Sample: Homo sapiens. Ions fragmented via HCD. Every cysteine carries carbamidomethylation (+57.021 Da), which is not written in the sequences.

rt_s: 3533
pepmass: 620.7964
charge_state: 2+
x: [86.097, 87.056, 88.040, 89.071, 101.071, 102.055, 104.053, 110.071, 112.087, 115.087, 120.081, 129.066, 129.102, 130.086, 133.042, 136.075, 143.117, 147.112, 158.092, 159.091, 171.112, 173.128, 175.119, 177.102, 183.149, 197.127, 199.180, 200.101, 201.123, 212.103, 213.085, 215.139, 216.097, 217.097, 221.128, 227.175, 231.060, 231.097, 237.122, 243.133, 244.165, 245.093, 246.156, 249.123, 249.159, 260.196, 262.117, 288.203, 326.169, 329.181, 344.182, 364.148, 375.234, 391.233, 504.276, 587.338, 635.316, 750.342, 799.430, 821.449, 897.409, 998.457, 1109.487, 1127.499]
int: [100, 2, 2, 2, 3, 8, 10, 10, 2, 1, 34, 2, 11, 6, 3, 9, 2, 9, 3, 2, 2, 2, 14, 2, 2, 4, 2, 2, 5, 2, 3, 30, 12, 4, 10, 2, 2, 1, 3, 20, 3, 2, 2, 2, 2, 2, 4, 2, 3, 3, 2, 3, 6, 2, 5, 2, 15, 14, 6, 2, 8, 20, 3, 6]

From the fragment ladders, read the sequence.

At charge 2+, a precursor m/z of 620.7964 gives a neutral mass of 1239.578 Da.

In the y series, reading runs from the C-terminus and begins at water plus a proton (19.018):
y1 175.119: +156.101 = R
y2 288.203: +113.084 = L/I
y3 375.234: +87.031 = S
y4 504.276: +129.042 = E
y5 635.316: +131.040 = M
y6 750.342: +115.026 = D
y7 897.409: +147.067 = F
y8 998.457: +101.048 = T
y9 1127.499: +129.042 = E
Mass difference, last y ion to MH+: 113.09 = L/I

b ions: N-terminus first, starting mass one proton (1.007):
b2 243.133: +242.126 = tentatively E + L/I, or K + N, order unknown
b3 344.182: +101.049 = T

Answer: the peptide is IETFDMESLR, with calculated mass 1239.581 Da. The ladders do not distinguish L from I.

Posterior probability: 99%
Labelled peaks:
175.119 → y1 +R
288.203 → y2 +L
375.234 → y3 +S
504.276 → y4 +E
635.316 → y5 +M
750.342 → y6 +D
897.409 → y7 +F
998.457 → y8 +T
1127.499 → y9 +E
243.133 → b2 +IE
344.182 → b3 +T
158.092 → y1-NH3
1109.487 → y9-H2O
326.169 → b3-H2O
215.139 → a2
173.128 → int SL-CO
201.123 → int SL
213.085 → int ET-H2O
221.128 → int TF-CO
231.097 → int ET
249.123 → int TF
364.148 → int TFD
86.097 → Imm-L/I
88.040 → Imm-D
102.055 → Imm-E
104.053 → Imm-M
112.087 → Imm-R-NH3
120.081 → Imm-F